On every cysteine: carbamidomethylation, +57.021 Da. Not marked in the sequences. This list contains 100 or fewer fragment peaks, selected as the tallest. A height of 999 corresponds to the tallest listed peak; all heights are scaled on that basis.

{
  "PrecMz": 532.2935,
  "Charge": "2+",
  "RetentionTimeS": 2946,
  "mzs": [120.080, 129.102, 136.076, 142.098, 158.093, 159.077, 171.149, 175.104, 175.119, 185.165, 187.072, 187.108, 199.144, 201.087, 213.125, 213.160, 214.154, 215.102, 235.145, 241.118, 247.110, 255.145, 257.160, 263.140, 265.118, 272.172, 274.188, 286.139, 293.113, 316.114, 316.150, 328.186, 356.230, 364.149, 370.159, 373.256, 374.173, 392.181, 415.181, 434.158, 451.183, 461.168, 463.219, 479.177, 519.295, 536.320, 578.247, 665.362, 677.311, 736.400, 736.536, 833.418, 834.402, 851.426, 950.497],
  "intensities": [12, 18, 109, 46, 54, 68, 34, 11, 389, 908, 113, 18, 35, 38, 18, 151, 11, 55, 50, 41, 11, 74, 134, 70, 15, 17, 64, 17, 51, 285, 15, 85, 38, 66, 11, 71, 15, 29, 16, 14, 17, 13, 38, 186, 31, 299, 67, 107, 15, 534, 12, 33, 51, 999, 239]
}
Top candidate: IVDAEYVVR (almost certain, 99%)
Modified residues: none | Molecular formula: C48H78N12O15 | Monoisotopic mass: 1062.5710 Da | Matched intensity: 93% | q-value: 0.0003 | Source protein: Pyruvate, phosphate dikinase (TDE_0844, Q73PF5) | Position in protein: 339-347 | Organism: Treponema denticola | Residues the ladder does not order: none
Peak assignments:
y1 175.119
y2 274.188
y3 373.256
y4 536.320
y5 665.362
y6 736.400
y7 851.426
y8 950.497
b2 213.160
b3 328.186
y1-NH3 158.093
y2-NH3 257.160
y3-NH3 356.230
y4-NH3 519.295
y7-H2O 833.418
y7-NH3 834.402
a2 185.165
int(DA-CO) 159.077
int(VV-CO) 171.149
int(DA) 187.072
int(VD-CO) 187.108
int(VV) 199.144
int(AE) 201.087
int(VD) 215.102
int(YV-CO) 235.145
int(YV) 263.140
int(EY-CO) 265.118
int(VDA) 286.139
int(EY) 293.113
int(DAE) 316.114
int(AEY) 364.149
int(EYV-H2O) 374.173
int(EYV) 392.181
int(VDAE) 415.181
int(AEYV) 463.219
int(DAEY) 479.177
imm. Y 136.076

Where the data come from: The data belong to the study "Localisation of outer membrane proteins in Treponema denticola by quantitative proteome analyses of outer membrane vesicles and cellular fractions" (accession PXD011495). The sample material stems from Treponema denticola ATCC 35405. The sample: strain: ATCC 35405. The peptides result from digestion with trypsin. Fragmentation was carried out by HCD, with Q Exactive as the instrument.